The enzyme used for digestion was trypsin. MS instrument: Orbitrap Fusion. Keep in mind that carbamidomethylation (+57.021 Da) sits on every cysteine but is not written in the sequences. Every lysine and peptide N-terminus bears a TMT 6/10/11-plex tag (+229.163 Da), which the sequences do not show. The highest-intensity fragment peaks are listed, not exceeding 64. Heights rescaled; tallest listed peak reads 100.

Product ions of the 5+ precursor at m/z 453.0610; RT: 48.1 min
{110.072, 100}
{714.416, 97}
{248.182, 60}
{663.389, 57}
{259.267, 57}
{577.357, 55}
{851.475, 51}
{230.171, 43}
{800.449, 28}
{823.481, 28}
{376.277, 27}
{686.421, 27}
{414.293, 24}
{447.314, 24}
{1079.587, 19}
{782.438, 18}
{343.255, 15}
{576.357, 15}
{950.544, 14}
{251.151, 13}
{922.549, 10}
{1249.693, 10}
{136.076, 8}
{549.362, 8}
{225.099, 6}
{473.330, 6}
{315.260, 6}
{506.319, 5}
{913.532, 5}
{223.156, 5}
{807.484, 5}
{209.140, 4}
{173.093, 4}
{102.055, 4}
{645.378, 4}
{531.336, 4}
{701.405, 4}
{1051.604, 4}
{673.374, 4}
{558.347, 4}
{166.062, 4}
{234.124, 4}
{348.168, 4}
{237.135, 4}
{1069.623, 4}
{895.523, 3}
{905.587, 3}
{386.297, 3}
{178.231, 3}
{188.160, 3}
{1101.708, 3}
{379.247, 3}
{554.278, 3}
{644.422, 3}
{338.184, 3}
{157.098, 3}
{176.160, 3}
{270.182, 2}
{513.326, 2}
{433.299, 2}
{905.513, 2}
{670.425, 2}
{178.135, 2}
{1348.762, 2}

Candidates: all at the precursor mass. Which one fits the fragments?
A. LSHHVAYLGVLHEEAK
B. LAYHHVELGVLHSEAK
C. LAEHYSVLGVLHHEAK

B
The number of matched b and y ions is 4 for A, 16 for B and 5 for C.

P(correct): 99%
Fragment annotation:
102.055	immonium E
110.072	immonium H
136.076	immonium Y
157.098	GV internal
209.140	HV-CO internal
223.156	LH-CO internal
225.099	HS internal
230.171	tag ion
237.135	HV internal
251.151	LH internal
270.182	LGV internal
315.260	a1
338.184	LHS internal
343.255	b1
376.277	y1
386.297	a2
414.293	b2
447.314	y2
549.362	a3
558.347	y3-H2O
576.357	y3
577.357	b3
645.378	y4-H2O
663.389	y4
686.421	a4
714.416	b4
782.438	y5-H2O
800.449	y5
823.481	a5
851.475	b5
895.523	y6-H2O
913.532	y6
922.549	a6
950.544	b6
1051.604	y8-H2O
1069.623	y8
1079.587	b7
1249.693	b9
1348.762	b10